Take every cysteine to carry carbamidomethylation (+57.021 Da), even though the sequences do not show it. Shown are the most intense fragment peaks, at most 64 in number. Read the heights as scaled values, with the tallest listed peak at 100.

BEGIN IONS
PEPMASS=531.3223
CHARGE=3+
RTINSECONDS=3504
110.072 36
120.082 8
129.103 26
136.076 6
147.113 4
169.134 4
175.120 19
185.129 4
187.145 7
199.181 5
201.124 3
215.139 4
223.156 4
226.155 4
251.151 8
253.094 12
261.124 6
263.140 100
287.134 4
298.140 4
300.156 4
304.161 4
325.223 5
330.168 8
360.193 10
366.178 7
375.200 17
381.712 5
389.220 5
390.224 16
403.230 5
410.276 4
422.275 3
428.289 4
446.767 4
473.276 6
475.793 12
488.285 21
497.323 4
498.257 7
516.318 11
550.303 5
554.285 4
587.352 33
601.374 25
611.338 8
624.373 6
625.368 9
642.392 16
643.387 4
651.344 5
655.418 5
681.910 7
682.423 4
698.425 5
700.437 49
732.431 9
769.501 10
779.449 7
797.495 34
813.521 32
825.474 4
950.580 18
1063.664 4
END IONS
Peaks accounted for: Imm-H 110.072; y1 175.120; int(AL) 185.129; int(TL-CO) 187.145; int(TL) 215.139; int(LH-CO) 223.156; int(LH) 251.151; y2-NH3 287.134; int(LDA) 300.156; y2 304.161; b3-H2O 325.223; int(TLD) 330.168; b7-NH3 2+ 381.712; b7 2+ 390.224; y3 403.230; b8 2+ 446.767; y8 2+ 475.793; y4 516.318; y5 587.352; b6-H2O 624.373; y11 2+ 625.368; y12 2+ 681.910; y6-H2O 682.423; y6 700.437; y13 2+ 732.431; b7 779.449; y7 813.521; y8 950.580; y9 1063.664
Shortlist:
#1 KTLDALHLLALVER - almost certain, 99%
Cleavages seen: 12 of 13; Protein match: M7GpppX diphosphatase (FUG_LOCUS350186, A0A2H3FDG9); Position in protein: 188-201; Precursor neutral mass: 1590.945 Da; Stretches of unproven order: D4-A5

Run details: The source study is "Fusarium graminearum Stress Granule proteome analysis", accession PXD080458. The origin of the sample is Fusarium graminearum. Recorded for this sample: extract: stress granule-enriched fraction. The sample was digested using trypsin. Data were collected on Q Exactive.